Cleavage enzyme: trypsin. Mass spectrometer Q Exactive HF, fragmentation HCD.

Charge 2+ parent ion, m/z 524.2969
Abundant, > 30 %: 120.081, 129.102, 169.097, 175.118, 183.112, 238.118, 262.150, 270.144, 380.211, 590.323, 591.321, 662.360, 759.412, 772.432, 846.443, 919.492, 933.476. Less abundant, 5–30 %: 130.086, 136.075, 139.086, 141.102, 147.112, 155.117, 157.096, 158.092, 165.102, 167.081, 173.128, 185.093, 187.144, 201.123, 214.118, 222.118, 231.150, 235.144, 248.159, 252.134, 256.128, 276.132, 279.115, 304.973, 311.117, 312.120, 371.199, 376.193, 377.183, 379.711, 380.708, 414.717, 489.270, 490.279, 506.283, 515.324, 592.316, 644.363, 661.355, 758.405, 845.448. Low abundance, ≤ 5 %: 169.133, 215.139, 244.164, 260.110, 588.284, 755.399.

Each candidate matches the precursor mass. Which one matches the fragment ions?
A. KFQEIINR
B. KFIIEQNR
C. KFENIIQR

Answer A: KFQEIINR. For the b and y ions, the match counts are 5 for A, 3 for B and 3 for C.

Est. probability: 99%
Explained peaks: Imm-F at 120.081 | y1-17 at 158.092 | y1 at 175.118 | y4 at 515.324 | y5 at 644.363 | y6-17 at 755.399 | y6 at 772.432 | y7 at 919.492